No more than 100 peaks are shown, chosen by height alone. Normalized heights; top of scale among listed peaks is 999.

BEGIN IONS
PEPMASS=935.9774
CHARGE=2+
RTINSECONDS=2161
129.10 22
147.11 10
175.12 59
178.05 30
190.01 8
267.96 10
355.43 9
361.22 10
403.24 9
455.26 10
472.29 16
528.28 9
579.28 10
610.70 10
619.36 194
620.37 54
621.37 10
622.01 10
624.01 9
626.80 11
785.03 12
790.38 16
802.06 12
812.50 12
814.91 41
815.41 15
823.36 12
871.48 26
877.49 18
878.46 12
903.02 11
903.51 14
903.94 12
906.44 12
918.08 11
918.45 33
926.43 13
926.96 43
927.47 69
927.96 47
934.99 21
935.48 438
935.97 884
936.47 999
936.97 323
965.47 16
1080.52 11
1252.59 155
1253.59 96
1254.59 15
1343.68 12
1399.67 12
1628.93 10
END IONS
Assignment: IEREHQISSGDFPSLR
Match confidence: 0.90
Close rivals: none
Calculated monoisotopic mass: 1869.9333 Da
Protein match: EH domain-containing protein 1 (Ehd1, Q641Z6)
Location: 342-357
Residues the ladder does not order: I1-E2, R3-E4, H5-I7, S8-D11, P13-L15
Fragment assignments: 175.12 -> y1, 455.26 -> y4-NH3, 472.29 -> y4, 528.28 -> b4, 619.36 -> y5, 626.80 -> b11++, 814.91 -> y14++, 815.41 -> y14++ M+1, 926.96 -> p-H2O++, 927.47 -> p-NH3++, 935.97 -> p++, 936.47 -> p++ M+1, 936.97 -> p++ M+2, 965.47 -> y9, 1252.59 -> b11, 1253.59 -> b11 M+1, 1254.59 -> b11 M+2, 1343.68 -> y12, 1399.67 -> b12

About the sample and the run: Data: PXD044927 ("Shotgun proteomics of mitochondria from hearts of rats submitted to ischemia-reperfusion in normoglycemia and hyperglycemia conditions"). Sample organism: Rattus norvegicus. The sample: material: cardiac mitochondria; treatment: ex vivo ischemia-reperfusion; medium: hyperglycemic Krebs-Henseleit buffer. Protease for the digest: trypsin. The measurements were made on Q Exactive HF.